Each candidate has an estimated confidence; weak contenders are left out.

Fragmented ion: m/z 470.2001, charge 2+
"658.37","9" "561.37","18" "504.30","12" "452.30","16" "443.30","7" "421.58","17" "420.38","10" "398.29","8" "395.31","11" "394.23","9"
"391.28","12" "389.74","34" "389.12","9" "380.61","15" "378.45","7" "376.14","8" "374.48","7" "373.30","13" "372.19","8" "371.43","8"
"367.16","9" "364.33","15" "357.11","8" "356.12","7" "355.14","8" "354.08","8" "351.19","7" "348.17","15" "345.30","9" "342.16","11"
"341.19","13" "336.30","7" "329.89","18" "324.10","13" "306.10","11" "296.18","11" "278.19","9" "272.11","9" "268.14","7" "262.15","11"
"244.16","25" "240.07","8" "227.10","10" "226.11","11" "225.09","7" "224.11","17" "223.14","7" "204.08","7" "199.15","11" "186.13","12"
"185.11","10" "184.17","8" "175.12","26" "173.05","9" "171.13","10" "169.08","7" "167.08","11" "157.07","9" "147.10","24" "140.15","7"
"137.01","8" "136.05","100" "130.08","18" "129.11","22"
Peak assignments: 175.12 = y(1) +R; 262.15 = y(2) +S; 391.28 = y(3) +E; 504.30 = y(4) +L; 561.37 = y(5) +G; 658.37 = y(6) +P; 329.89 = y(6)^2; 184.17 = b(3)-H3PO4; 351.19 = a(4)
Top hit: GGS[Phospho]PGLESR
ID confidence: confident
Alternative assignments: none in contention
Mass error: -0.2 ppm | Bond coverage: 6 of 8 | Protein: Polyhomeotic-like protein 3 (Phc3, Q8CHP6) | Position in protein: 267-275 | Residues the ladder does not order: G1-S3

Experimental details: Taxonomy: Mus musculus. MS instrument: Orbitrap Fusion Lumos. Fragment m/z values are accurate only to about 0.5.